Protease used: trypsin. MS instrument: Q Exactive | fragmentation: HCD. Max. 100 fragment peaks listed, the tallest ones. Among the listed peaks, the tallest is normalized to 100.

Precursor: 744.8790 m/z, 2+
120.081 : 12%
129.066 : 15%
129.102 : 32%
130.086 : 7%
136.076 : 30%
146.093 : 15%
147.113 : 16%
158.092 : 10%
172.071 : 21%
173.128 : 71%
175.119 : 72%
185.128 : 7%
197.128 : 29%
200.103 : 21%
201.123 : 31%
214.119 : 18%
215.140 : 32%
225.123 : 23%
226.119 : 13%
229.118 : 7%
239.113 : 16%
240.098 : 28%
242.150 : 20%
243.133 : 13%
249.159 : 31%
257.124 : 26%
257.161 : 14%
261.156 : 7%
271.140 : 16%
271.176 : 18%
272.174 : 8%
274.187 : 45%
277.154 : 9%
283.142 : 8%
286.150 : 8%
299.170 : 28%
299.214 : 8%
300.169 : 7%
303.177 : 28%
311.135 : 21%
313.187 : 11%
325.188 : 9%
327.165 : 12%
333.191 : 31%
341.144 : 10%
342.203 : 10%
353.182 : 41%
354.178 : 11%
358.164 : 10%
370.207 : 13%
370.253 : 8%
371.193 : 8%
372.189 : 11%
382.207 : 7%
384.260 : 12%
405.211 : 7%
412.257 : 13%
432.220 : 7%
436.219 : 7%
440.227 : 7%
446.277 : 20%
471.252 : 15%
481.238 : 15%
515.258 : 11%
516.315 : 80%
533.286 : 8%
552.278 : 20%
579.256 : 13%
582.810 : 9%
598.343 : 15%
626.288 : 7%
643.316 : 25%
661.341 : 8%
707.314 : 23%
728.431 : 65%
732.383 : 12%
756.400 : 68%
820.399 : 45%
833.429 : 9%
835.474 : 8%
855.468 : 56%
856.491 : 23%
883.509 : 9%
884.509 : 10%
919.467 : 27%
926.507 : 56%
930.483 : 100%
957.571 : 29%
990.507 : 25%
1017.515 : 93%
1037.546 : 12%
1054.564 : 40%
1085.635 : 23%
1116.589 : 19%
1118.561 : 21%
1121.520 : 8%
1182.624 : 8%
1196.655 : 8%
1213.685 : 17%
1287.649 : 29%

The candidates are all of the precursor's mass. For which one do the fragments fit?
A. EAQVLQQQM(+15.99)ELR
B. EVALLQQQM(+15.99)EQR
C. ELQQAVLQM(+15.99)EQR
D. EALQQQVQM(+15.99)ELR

C, which is ELQQAVLQM(+15.99)EQR.

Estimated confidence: very strong
Matched peaks:
158.092  y1-NH3
175.119  y1
215.140  a2
225.123  b2-H2O
243.133  b2
286.150  y2-NH3
303.177  y2
353.182  b3-H2O
371.193  b3
432.220  y3
481.238  b4-H2O
515.258  y4-CH4SO
552.278  b5-H2O
579.256  y4
643.316  y5-CH4SO
707.314  y5
756.400  y6-CH4SO
820.399  y6
855.468  y7-CH4SO
919.467  y7
926.507  y8-CH4SO
990.507  y8
1054.564  y9-CH4SO
1118.561  y9
1182.624  y10-CH4SO